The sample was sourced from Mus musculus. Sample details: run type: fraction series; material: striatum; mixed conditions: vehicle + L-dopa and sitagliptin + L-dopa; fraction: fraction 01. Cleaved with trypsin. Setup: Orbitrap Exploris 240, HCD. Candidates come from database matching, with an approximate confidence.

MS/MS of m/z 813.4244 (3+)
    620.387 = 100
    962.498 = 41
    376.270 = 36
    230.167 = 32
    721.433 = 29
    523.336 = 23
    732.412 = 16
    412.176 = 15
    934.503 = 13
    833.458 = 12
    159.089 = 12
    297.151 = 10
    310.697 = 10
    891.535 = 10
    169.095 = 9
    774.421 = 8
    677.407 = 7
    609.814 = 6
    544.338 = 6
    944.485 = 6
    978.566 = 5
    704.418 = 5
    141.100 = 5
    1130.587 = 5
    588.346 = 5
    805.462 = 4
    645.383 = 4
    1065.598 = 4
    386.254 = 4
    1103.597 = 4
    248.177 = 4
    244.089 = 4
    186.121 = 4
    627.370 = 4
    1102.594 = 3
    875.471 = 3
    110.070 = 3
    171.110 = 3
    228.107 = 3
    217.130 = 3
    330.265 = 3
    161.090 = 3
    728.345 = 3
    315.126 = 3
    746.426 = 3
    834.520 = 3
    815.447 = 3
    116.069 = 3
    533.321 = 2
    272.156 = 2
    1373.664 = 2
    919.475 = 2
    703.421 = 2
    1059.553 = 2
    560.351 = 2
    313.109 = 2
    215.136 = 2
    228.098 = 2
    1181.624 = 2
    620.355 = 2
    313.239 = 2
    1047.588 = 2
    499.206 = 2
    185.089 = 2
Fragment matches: 376.27 = y1 +K(+229.16); 523.34 = y2 +F; 620.39 = y3 +P; 310.70 = y3 2+; 721.43 = y4 +T; 834.52 = y5 +L; 891.54 = y6 +G; 978.57 = y7 +S; 1065.60 = y8 +S; 732.41 = b4; 833.46 = b5 +T; 962.50 = b6 +E; 1059.55 = b7 +P; 1130.59 = b8 +A; 1373.66 = b10 +QD; 703.42 = y4-H2O; 1047.59 = y8-H2O; 815.45 = b5-H2O; 944.49 = b6-H2O; 161.09 = a2; 704.42 = a4; 805.46 = a5; 934.50 = a6; 1102.59 = a8; 141.10 = int PA-CO; 169.10 = int PA; 171.11 = int GL; 215.14 = int LT; 244.09 = int QD; 272.16 = int GLT; 297.15 = int PAQ; 315.13 = int AQD; 412.18 = int PAQD; 499.21 = int PAQDS; 544.34 = int WK(+229.16); 588.35 = int K(+229.16)TE; 627.37 = int TWK(+229.16)-H2O; 645.38 = int TWK(+229.16); 746.43 = int TWK(+229.16)T; 774.42 = int WK(+229.16)TE; 159.09 = immonium W; 230.17 = whole tag; 1103.60 = a8 isotope
First choice: STWK(+229.16)TEPAQDSSGLTPFK(+229.16)
P(correct): 99%
Modifications: a TMT 6/10/11-plex tag on K4 and a TMT 6/10/11-plex tag on K18; Molecular formula: C104[13C]8H174N24[15N]2O34; Calculated monoisotopic mass: 2437.2895 Da; Precursor error: -15.6 ppm; Share of listed intensity explained: 88%; Source protein: WASH complex subunit 2 (Washc2, Q6PGL7); Residues: 924-941; Precursor neutral mass: 2437.251 Da; Order not fixed by the main ion series: S1-K4, Q9-D10